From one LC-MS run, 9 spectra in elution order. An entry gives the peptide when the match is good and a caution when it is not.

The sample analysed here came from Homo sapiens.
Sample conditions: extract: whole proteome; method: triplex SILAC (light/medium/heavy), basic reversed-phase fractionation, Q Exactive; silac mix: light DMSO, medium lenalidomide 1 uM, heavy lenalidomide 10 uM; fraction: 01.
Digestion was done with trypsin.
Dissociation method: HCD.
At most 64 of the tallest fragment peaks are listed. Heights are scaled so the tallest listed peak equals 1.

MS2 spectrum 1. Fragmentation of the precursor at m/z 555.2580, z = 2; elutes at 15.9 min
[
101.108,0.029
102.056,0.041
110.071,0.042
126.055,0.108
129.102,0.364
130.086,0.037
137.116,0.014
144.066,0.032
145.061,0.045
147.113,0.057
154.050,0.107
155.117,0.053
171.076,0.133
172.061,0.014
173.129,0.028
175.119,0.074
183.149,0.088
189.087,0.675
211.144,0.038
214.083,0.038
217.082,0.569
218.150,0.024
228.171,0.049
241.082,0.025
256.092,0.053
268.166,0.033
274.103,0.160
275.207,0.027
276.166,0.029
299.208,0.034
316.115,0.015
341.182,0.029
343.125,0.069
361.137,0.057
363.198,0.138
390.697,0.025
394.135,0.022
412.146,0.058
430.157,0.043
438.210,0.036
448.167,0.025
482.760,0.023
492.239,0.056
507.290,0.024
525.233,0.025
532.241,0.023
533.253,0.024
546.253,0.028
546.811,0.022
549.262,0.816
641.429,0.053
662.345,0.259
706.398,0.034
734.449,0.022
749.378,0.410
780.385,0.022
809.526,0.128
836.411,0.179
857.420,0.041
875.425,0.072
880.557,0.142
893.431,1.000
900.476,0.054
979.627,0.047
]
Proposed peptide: SEGSSIGESTR
Probability: 99%
Lower-ranked matches: none close
Annotation: 175.119 -> y1 | 276.166 -> y2 | 363.198 -> y3 | 492.239 -> y4 | 549.262 -> y5 | 662.345 -> y6 | 749.378 -> y7 | 836.411 -> y8 | 893.431 -> y9 | 217.082 -> b2 | 274.103 -> b3 | 361.137 -> b4 | 448.167 -> b5 | 875.425 -> y9-18 | 438.210 -> y9-18^2+ | 256.092 -> b3-18 | 343.125 -> b4-18 | 430.157 -> b5-18 | 189.087 -> a2 | 546.253 -> prec-18^2+ | 145.061 -> GS internal | 102.056 -> immonium E

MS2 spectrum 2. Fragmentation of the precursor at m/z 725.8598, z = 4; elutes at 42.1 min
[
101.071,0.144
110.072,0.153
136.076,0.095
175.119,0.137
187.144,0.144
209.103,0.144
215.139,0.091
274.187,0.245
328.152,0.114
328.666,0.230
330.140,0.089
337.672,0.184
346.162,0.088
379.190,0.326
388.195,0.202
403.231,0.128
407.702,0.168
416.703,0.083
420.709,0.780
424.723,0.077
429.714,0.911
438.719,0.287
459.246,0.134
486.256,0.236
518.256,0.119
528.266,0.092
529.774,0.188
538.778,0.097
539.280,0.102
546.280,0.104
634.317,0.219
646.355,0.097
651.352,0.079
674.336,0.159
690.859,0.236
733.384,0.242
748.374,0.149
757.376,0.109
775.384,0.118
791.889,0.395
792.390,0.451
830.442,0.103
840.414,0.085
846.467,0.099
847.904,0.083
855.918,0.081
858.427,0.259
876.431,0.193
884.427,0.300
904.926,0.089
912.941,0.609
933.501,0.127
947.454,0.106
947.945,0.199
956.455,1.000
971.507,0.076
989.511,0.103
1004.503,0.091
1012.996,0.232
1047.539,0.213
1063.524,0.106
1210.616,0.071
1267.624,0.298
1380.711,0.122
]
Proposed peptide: HAHLSQTTLSGGQSDLGYNSLSKDEVR
Probability: 99%
Lower-ranked matches: none close
Annotation: 175.119 -> y1 | 274.187 -> y2 | 403.231 -> y3 | 518.256 -> y4 | 646.355 -> y5 | 733.384 -> y6 | 846.467 -> y7 | 933.501 -> y8 | 1047.539 -> y9 | 1210.616 -> y10 | 1267.624 -> y11 | 634.317 -> y11^2+ | 1380.711 -> y12 | 690.859 -> y12^2+ | 748.374 -> y13^2+ | 791.889 -> y14^2+ | 528.266 -> y14^3+ | 855.918 -> y15^2+ | 884.427 -> y16^2+ | 912.941 -> y17^2+ | 956.455 -> y18^2+ | 1012.996 -> y19^2+ | 1063.524 -> y20^2+ | 209.103 -> b2 | 346.162 -> b3 | 459.246 -> b4 | 546.280 -> b5 | 674.336 -> b6 | 337.672 -> b6^2+ | 775.384 -> b7 | 388.195 -> b7^2+ | 876.431 -> b8 | 438.719 -> b8^2+ | 989.511 -> b9 | 538.778 -> b10^2+ | 947.454 -> y18-18^2+ | 947.945 -> y18-17^2+ | 328.152 -> b3-18 | 328.666 -> b6-18^2+ | 757.376 -> b7-18 | 379.190 -> b7-18^2+ | 858.427 -> b8-18 | 429.714 -> b8-18^2+ | 971.507 -> b9-18 | 486.256 -> b9-18^2+ | 529.774 -> b10-18^2+ | 187.144 -> TL-28 internal | 215.139 -> TL internal | 330.140 -> SGGQ internal | 101.071 -> immonium Q | 110.072 -> immonium H | 136.076 -> immonium Y | 539.280 -> b10^2+ isotope | 792.390 -> y14^2+ isotope

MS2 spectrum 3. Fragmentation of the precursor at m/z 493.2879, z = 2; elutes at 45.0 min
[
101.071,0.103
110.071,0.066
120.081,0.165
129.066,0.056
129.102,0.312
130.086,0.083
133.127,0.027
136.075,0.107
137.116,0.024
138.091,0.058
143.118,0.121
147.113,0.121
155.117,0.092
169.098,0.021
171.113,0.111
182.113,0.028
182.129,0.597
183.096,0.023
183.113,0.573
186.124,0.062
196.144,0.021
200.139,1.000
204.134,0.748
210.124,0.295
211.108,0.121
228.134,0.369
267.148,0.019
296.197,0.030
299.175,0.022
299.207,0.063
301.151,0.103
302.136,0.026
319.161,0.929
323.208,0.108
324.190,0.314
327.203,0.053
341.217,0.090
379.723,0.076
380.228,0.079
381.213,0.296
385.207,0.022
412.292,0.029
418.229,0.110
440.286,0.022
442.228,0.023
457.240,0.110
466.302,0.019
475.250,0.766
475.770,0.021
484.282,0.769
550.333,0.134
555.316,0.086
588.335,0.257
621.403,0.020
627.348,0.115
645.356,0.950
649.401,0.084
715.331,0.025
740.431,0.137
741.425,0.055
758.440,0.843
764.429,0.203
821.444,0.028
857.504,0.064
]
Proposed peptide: QVLGLGVN[Deamidated]GK
Probability: 99%
Lower-ranked matches: none close
Annotation: 147.113 -> y1 | 204.134 -> y2 | 319.161 -> y3 | 418.229 -> y4 | 475.250 -> y5 | 588.335 -> y6 | 645.356 -> y7 | 758.440 -> y8 | 379.723 -> y8^2+ | 857.504 -> y9 | 228.134 -> b2 | 341.217 -> b3 | 129.102 -> y1-18 | 130.086 -> y1-17 | 186.124 -> y2-18 | 301.151 -> y3-18 | 302.136 -> y3-17 | 210.124 -> b2-18 | 211.108 -> b2-17 | 323.208 -> b3-18 | 324.190 -> b3-17 | 380.228 -> b4-18 | 381.213 -> b4-17 | 550.333 -> b6-18 | 649.401 -> b7-18 | 764.429 -> b8-18 | 821.444 -> b9-18 | 101.071 -> a1 | 200.139 -> a2 | 484.282 -> prec-18^2+ | 143.118 -> LG-28 internal | 171.113 -> LG internal | 327.203 -> GLGV internal | 385.207 -> LGVN[Deamidated] internal

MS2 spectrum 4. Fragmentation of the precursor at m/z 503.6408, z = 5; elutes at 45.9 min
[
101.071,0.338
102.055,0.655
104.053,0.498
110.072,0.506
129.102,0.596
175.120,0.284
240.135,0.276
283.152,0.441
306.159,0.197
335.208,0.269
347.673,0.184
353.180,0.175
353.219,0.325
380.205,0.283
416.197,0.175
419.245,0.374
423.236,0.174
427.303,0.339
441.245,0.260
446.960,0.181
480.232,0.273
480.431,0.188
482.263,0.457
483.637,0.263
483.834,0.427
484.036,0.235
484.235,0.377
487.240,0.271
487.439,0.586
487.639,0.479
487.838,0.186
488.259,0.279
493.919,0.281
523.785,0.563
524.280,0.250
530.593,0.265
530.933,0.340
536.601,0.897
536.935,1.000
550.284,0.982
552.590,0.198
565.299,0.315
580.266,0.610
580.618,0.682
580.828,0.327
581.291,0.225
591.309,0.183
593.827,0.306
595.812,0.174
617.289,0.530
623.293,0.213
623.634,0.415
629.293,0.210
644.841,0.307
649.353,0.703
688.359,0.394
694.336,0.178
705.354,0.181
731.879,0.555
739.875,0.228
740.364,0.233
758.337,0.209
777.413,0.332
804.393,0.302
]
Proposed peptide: EKLEM[Oxidation]EMEAARHEHQVMLMR
Probability: 80%
Lower-ranked matches: EKLEMEM[Oxidation]EAARHEHQVMLMR (prob. 10%)
Same sequence; the site is what is uncertain.
Annotation, taking the likeliest candidate: 175.120 -> y1 | 306.159 -> y2 | 419.245 -> y3 | 550.284 -> y4 | 649.353 -> y5 | 777.413 -> y6 | 739.875 -> y12^2+ | 804.393 -> y13^2+ | 536.601 -> y13^3+ | 623.293 -> y15^3+ | 240.135 -> b2-18 | 353.219 -> b3-18 | 482.263 -> b4-18 | 629.293 -> b5-18 | 758.337 -> b6-18 | 102.055 -> a1 | 101.071 -> immonium Q | 104.053 -> immonium M | 110.072 -> immonium H | 536.935 -> y13^3+ isotope

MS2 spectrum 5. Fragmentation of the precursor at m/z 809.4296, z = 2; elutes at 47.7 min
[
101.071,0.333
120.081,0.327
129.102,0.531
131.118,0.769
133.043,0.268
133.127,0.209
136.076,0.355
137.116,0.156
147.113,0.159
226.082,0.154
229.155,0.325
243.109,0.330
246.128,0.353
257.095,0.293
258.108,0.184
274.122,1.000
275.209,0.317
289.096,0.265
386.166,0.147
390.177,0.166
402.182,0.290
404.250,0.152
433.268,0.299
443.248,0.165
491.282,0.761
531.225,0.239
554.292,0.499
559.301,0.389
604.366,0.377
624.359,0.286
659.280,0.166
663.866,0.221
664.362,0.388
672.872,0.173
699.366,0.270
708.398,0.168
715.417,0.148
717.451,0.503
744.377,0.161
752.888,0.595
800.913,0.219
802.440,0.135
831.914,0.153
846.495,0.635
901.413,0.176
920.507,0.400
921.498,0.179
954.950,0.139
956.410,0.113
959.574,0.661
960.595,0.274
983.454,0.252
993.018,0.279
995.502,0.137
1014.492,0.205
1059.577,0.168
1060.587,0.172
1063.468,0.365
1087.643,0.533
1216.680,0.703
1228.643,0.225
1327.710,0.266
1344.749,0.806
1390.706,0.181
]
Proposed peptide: LC[Carbamidomethyl]QEQLELLSEKK
Probability: 99%
Lower-ranked matches: none close
Annotation: 147.113 -> y1 | 275.209 -> y2 | 404.250 -> y3 | 491.282 -> y4 | 604.366 -> y5 | 717.451 -> y6 | 846.495 -> y7 | 959.574 -> y8 | 1087.643 -> y9 | 1216.680 -> y10 | 1344.749 -> y11 | 672.872 -> y11^2+ | 752.888 -> y12^2+ | 274.122 -> b2 | 402.182 -> b3 | 531.225 -> b4 | 659.280 -> b5 | 901.413 -> b7 | 1014.492 -> b8 | 129.102 -> y1-18 | 1327.710 -> y11-17 | 663.866 -> y11-18^2+ | 664.362 -> y11-17^2+ | 744.377 -> y12-17^2+ | 246.128 -> a2 | 800.913 -> prec-17^2+ | 258.108 -> QE internal | 289.096 -> C[Carbamidomethyl]Q internal | 386.166 -> QEQ internal | 443.248 -> ELLS internal | 101.071 -> immonium Q | 133.043 -> immonium C(cam)

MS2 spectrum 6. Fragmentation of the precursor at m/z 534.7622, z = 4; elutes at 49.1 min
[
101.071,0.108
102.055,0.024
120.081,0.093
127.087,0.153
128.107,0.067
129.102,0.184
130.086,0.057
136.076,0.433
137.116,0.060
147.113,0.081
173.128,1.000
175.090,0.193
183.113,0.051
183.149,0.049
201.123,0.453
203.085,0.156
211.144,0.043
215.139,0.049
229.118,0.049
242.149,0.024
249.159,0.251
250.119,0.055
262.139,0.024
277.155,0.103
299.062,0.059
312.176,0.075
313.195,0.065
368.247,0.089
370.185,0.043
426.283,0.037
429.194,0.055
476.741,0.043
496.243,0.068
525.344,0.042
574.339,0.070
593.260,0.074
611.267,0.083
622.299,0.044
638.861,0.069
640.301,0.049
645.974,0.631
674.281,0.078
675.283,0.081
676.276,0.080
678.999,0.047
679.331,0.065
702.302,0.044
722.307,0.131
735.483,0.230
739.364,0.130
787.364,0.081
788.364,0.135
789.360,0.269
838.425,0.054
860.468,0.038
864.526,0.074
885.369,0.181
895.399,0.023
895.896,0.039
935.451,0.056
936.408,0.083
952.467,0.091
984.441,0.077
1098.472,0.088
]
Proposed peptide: TVASRYDEYVNVKDFSDK
Probability: 99%
Lower-ranked matches: none close
Annotation: 147.113 -> y1 | 262.139 -> y2 | 175.090 -> y3^2+ | 496.243 -> y4 | 611.267 -> y5 | 739.364 -> y6 | 370.185 -> y6^2+ | 838.425 -> y7 | 952.467 -> y8 | 476.741 -> y8^2+ | 622.299 -> y15^3+ | 645.974 -> y16^3+ | 678.999 -> y17^3+ | 201.123 -> b2 | 129.102 -> y1-18 | 130.086 -> y1-17 | 593.260 -> y5-18 | 935.451 -> y8-17 | 183.113 -> b2-18 | 173.128 -> a2 | 102.055 -> immonium E | 120.081 -> immonium F | 136.076 -> immonium Y | 679.331 -> y17^3+ isotope

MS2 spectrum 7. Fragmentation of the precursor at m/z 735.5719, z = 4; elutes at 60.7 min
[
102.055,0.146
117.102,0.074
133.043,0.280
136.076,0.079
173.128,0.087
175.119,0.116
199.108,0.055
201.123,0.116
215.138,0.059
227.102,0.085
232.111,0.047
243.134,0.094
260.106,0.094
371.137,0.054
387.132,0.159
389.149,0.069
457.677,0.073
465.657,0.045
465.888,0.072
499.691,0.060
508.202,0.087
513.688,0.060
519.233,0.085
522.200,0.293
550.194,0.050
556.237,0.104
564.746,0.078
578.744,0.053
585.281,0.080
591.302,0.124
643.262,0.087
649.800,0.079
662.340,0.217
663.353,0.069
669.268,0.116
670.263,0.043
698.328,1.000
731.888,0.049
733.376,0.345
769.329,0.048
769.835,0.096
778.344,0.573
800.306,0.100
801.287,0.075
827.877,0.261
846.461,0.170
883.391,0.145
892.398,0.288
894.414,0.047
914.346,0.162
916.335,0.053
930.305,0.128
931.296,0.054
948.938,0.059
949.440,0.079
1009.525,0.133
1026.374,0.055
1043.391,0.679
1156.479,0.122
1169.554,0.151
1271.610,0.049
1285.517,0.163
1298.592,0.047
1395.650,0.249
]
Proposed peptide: IC[Carbamidomethyl]EHEMNEIEVC[Carbamidomethyl]PEC[Carbamidomethyl]YLAAC[Carbamidomethyl]QKR
Probability: 99%
Lower-ranked matches: none close
Annotation: 175.119 -> y1 | 591.302 -> y4 | 662.340 -> y5 | 733.376 -> y6 | 846.461 -> y7 | 1009.525 -> y8 | 1169.554 -> y9 | 585.281 -> y9^2+ | 1298.592 -> y10 | 649.800 -> y10^2+ | 1395.650 -> y11 | 698.328 -> y11^2+ | 465.888 -> y11^3+ | 778.344 -> y12^2+ | 519.233 -> y12^3+ | 827.877 -> y13^2+ | 892.398 -> y14^2+ | 948.938 -> y15^2+ | 669.268 -> b5 | 800.306 -> b6 | 914.346 -> b7 | 457.677 -> b7^2+ | 1043.391 -> b8 | 522.200 -> b8^2+ | 1156.479 -> b9 | 578.744 -> b9^2+ | 1285.517 -> b10 | 643.262 -> b10^2+ | 769.835 -> y12-17^2+ | 883.391 -> y14-18^2+ | 1026.374 -> b8-17 | 513.688 -> b8-17^2+ | 199.108 -> PE-28 internal | 215.138 -> EI-28 internal | 227.102 -> PE internal | 232.111 -> VC[Carbamidomethyl]-28 internal | 243.134 -> EI internal | 260.106 -> VC[Carbamidomethyl] internal | 371.137 -> EVC[Carbamidomethyl]-18 internal | 387.132 -> C[Carbamidomethyl]PE internal | 389.149 -> EVC[Carbamidomethyl] internal | 550.194 -> PEC[Carbamidomethyl]Y internal | 102.055 -> immonium E | 133.043 -> immonium C(cam) | 136.076 -> immonium Y | 949.440 -> y15^2+ isotope

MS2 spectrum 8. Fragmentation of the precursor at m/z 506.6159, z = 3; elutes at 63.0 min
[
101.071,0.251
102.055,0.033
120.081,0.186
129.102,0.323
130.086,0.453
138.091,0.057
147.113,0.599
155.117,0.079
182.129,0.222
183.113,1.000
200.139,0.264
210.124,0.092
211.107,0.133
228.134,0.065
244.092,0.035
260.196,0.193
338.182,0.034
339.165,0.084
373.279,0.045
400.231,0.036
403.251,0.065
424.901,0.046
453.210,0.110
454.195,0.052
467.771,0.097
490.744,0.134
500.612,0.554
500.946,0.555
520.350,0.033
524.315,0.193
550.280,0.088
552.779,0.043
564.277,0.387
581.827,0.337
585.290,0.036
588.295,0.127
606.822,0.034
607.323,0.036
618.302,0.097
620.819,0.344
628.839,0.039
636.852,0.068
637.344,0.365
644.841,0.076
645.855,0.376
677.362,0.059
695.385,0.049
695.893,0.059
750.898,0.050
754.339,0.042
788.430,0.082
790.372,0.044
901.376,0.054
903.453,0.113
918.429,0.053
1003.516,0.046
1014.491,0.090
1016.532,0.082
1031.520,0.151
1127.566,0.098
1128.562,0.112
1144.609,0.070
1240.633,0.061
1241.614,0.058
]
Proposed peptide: QVQDLEREFLIK
Probability: 99%
Lower-ranked matches: none close
Annotation: 147.113 -> y1 | 260.196 -> y2 | 373.279 -> y3 | 520.350 -> y4 | 403.251 -> y6^2+ | 467.771 -> y7^2+ | 524.315 -> y8^2+ | 581.827 -> y9^2+ | 645.855 -> y10^2+ | 695.385 -> y11^2+ | 228.134 -> b2 | 129.102 -> y1-18 | 130.086 -> y1-17 | 636.852 -> y10-18^2+ | 637.344 -> y10-17^2+ | 210.124 -> b2-18 | 211.107 -> b2-17 | 338.182 -> b3-18 | 339.165 -> b3-17 | 453.210 -> b4-18 | 454.195 -> b4-17 | 490.744 -> b8-18^2+ | 564.277 -> b9-18^2+ | 1240.633 -> b10-18 | 1241.614 -> b10-17 | 620.819 -> b10-18^2+ | 677.362 -> b11-18^2+ | 101.071 -> a1 | 200.139 -> a2 | 500.612 -> prec-18^3+ | 244.092 -> QD internal | 102.055 -> immonium E | 120.081 -> immonium F | 500.946 -> prec-18^3+ isotope | 695.893 -> y11^2+ isotope

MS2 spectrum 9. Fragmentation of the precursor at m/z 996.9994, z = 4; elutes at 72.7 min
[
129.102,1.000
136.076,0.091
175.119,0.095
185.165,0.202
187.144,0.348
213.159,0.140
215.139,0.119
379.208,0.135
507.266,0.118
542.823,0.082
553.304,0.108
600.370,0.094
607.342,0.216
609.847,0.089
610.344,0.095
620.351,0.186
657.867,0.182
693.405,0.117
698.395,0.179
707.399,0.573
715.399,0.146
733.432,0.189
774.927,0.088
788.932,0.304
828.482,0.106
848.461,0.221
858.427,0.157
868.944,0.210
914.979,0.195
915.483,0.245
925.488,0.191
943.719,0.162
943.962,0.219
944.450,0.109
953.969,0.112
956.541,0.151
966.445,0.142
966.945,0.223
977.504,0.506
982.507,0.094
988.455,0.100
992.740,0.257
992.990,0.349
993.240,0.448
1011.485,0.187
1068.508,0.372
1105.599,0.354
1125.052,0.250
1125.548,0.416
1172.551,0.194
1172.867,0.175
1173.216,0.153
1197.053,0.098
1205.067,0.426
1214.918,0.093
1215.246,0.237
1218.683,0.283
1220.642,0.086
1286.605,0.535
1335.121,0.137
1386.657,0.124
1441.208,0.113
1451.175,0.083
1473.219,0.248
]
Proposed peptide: TLKKEDIQKETVYC[Carbamidomethyl]LNDDDETEVLKEDIIQGFR
Probability: 99%
Lower-ranked matches: none close
Annotation: 175.119 -> y1 | 379.208 -> y3 | 507.266 -> y4 | 620.351 -> y5 | 733.432 -> y6 | 848.461 -> y7 | 977.504 -> y8 | 1105.599 -> y9 | 553.304 -> y9^2+ | 1218.683 -> y10 | 609.847 -> y10^2+ | 953.969 -> y16^2+ | 1011.485 -> y17^2+ | 1068.508 -> y18^2+ | 1125.052 -> y19^2+ | 1205.067 -> y20^2+ | 1286.605 -> y21^2+ | 1386.657 -> y23^2+ | 1451.175 -> y24^2+ | 1214.918 -> y30^3+ | 215.139 -> b2 | 600.370 -> b5 | 715.399 -> b6 | 828.482 -> b7 | 956.541 -> b8 | 542.823 -> b9^2+ | 607.342 -> b10^2+ | 657.867 -> b11^2+ | 707.399 -> b12^2+ | 788.932 -> b13^2+ | 868.944 -> b14^2+ | 925.488 -> b15^2+ | 982.507 -> b16^2+ | 698.395 -> b12-18^2+ | 187.144 -> a2 | 992.740 -> prec-17^4+ | 185.165 -> VL-28 internal | 213.159 -> VL internal | 136.076 -> immonium Y | 610.344 -> y10^2+ isotope | 992.990 -> prec-17^4+ isotope | 993.240 -> prec-17^4+ 2nd isotope | 1125.548 -> y19^2+ isotope | 1215.246 -> y30^3+ isotope